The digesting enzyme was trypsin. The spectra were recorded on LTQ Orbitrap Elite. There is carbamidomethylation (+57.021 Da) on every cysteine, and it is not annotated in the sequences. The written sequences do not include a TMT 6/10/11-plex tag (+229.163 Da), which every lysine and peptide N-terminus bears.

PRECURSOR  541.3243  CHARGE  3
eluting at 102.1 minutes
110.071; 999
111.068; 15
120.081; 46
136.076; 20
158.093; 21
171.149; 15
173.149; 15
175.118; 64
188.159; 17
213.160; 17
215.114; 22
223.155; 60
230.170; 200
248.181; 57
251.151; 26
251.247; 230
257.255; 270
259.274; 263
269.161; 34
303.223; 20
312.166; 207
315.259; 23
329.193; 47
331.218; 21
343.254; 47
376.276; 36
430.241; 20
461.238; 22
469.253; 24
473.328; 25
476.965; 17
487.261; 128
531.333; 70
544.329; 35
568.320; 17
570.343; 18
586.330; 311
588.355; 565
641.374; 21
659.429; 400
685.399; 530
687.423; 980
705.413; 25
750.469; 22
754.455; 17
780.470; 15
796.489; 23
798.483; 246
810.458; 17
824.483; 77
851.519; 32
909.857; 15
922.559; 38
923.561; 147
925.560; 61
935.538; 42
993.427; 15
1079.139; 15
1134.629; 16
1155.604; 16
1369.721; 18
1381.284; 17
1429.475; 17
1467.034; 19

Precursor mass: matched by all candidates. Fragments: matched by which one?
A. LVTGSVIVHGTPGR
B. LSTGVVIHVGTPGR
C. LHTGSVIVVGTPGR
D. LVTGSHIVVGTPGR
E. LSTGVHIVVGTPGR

The answer is E, LSTGVHIVVGTPGR.

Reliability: confident, 99%
Annotated peaks: 110.071 (H immonium); 158.093 (y1-17); 175.118 (y1); 213.160 (internal IV); 215.114 (y2-17); 223.155 (internal HI-28); 230.170 (whole tag); 251.151 (internal HI); 312.166 (y3-17); 315.259 (a1); 329.193 (y3); 343.254 (b1); 430.241 (y4); 469.253 (y5-18); 487.261 (y5); 531.333 (b3); 568.320 (y6-18); 570.343 (b4-18); 586.330 (y6); 588.355 (b4); 659.429 (a5); 685.399 (y7); 687.423 (b5); 780.470 (y8-18); 796.489 (a6); 798.483 (y8); 824.483 (b6); 935.538 (y9)